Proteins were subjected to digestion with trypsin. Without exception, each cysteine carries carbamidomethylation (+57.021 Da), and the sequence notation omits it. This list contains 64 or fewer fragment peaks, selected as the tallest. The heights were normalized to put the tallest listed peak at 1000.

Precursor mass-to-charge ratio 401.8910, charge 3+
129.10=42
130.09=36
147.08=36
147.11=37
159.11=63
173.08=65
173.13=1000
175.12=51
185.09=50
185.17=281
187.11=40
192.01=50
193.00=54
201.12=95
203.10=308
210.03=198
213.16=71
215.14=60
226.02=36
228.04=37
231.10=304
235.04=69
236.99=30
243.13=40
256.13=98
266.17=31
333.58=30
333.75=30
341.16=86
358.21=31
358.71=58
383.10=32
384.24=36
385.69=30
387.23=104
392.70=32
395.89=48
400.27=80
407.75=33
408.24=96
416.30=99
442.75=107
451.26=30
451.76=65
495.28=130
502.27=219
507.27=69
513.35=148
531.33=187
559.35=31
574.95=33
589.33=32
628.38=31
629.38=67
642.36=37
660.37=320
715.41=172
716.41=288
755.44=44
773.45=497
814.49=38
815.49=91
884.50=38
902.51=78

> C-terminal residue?
Residue: lysine (K).

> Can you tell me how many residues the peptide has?
Length: 10 residues.

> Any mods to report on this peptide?
No reportable modification.

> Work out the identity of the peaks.
ion	m/z
y1	147.11
y3	416.30
y4	531.33
y4^2+	266.17
y5	660.37
y6	773.45
y6^2+	387.23
y8^2+	502.27
b2	201.12
y1-H2O	129.10
y1-NH3	130.09
y5-H2O	642.36
y6-H2O	755.44
y7-H2O^2+	442.75
a2	173.13
precursor-H2O^3+	395.89
internal-TE-CO	203.10
internal-LT	215.14
internal-TE	231.10
internal-EL	243.13

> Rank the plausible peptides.
1) SLTELEDRLK (confidence 99%)

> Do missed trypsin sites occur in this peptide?
The missed-cleavage count is 1, with no cut after R8.

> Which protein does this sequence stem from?
DNA-directed RNA polymerase subunit alpha (rpoA, Q3ZZP6), residues 292 to 301.